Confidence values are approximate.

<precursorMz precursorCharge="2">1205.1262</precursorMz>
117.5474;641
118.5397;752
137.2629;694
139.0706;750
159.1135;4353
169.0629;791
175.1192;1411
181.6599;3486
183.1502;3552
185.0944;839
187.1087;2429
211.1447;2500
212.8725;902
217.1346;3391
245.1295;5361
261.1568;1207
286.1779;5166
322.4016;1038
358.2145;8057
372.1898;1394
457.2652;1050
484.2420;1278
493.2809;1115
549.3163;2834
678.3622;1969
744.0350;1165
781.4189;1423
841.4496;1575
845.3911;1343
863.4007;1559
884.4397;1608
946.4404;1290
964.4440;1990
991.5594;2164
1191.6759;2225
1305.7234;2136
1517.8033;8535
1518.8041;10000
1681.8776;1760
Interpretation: SVGQPFLYPDNSLTLVENFLR 90%
Elemental formula: C111H169N27O33 | Mass error: +0.1 ppm | Share of listed intensity explained: 50% | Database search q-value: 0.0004 | Protein match: Citrate synthase 1 (gltA2, P9WPD5) | Species: Mycobacterium tuberculosis | Precursor neutral mass: 2408.238 Da | Residues whose order the peaks leave open: S1-V2, G3-Q4, P5-Y8, P9-D10, S12-L13, T14-V16, N18-L20
Fragment annotation:
117.5474;641 unknown
118.5397;752 unknown
137.2629;694 unknown
139.0706;750 unknown
159.1135;4353 a2
169.0629;791 unknown
175.1192;1411 y1
181.6599;3486 unknown
183.1502;3552 unknown
185.0944;839 unknown
187.1087;2429 b2
211.1447;2500 unknown
212.8725;902 unknown
217.1346;3391 unknown
245.1295;5361 unknown
261.1568;1207 unknown
286.1779;5166 unknown
322.4016;1038 unknown
358.2145;8057 int PFL
372.1898;1394 b4
457.2652;1050 unknown
484.2420;1278 unknown
493.2809;1115 unknown
549.3163;2834 y4
678.3622;1969 y5
744.0350;1165 unknown
781.4189;1423 unknown
841.4496;1575 unknown
845.3911;1343 unknown
863.4007;1559 unknown
884.4397;1608 unknown
946.4404;1290 unknown
964.4440;1990 unknown
991.5594;2164 y8
1191.6759;2225 y10
1305.7234;2136 y11
1517.8033;8535 y13
1518.8041;10000 y13 iso1
1681.8776;1760 unknown

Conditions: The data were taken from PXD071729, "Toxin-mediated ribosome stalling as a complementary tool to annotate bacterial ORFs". This sample is of Mycobacterium tuberculosis H37Rv origin. Digest: trypsin. The instrument used was Orbitrap Eclipse.